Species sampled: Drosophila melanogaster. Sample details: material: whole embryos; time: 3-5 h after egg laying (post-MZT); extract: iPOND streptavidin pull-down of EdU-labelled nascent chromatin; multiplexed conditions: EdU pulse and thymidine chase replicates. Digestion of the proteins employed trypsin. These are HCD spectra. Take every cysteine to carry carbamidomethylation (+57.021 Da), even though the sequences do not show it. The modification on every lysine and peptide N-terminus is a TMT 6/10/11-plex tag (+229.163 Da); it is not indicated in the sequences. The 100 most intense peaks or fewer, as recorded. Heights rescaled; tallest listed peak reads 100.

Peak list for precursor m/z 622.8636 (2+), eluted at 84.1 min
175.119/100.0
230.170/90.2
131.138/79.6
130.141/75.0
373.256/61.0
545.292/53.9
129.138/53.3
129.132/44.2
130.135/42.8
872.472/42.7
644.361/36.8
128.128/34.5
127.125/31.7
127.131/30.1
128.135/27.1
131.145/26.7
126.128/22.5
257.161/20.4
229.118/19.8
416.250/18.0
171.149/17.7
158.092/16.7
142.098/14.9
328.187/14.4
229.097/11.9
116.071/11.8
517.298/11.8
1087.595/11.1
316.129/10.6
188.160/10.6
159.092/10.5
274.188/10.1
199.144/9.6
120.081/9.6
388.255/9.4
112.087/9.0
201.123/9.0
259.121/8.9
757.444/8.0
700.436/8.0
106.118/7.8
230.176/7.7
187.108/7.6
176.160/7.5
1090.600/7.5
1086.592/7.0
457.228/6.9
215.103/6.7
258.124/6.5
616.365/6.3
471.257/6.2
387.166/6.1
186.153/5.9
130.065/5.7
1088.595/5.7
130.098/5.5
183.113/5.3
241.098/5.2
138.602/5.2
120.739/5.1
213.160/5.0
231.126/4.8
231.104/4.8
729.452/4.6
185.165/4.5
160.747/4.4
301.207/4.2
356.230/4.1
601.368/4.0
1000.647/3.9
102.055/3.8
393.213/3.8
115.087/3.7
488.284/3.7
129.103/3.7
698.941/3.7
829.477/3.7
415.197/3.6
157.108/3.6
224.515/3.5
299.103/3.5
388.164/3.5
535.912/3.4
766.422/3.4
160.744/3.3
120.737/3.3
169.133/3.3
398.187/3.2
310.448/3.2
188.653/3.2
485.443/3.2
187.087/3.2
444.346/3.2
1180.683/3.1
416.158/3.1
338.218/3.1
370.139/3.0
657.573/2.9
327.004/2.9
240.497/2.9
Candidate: WEVIDVVR
Estimated confidence: confident, 99%
Chemical formula: C55[13C]4H94N13[15N]O15 | Calculated monoisotopic mass: 1243.7128 Da | Precursor mass error: -0.1 ppm | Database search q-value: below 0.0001 | Observed mass: 1243.713 Da | Stretches of unproven order: none
Marked peaks: 102.055 -> immonium E | 112.087 -> immonium R-NH3 | 126.128 -> tag reporter | 127.125 -> tag reporter | 127.131 -> tag reporter | 128.128 -> tag reporter | 128.135 -> tag reporter | 129.132 -> tag reporter | 129.138 -> tag reporter | 130.135 -> tag reporter | 130.141 -> tag reporter | 131.138 -> tag reporter | 131.145 -> tag reporter | 157.108 -> y1-H2O | 158.092 -> y1-NH3 | 159.092 -> immonium W | 171.149 -> int VV-CO | 175.119 -> y1 | 185.165 -> int VI-CO | 187.108 -> int DV-CO | 199.144 -> int VV | 201.123 -> int EV-CO | 213.160 -> int VI | 215.103 -> int DV | 229.118 -> int EV | 230.170 -> whole tag | 257.161 -> y2-NH3 | 274.188 -> y2 | 328.187 -> int VID | 356.230 -> y3-NH3 | 373.256 -> y3 | 388.255 -> a1 | 416.250 -> b1 | 457.228 -> int EVID | 471.257 -> y4-NH3 | 488.284 -> y4 | 517.298 -> a2 | 545.292 -> b2 | 601.368 -> y5 | 616.365 -> a3 | 644.361 -> b3 | 700.436 -> y6 | 729.452 -> a4 | 757.444 -> b4 | 829.477 -> y7 | 872.472 -> b5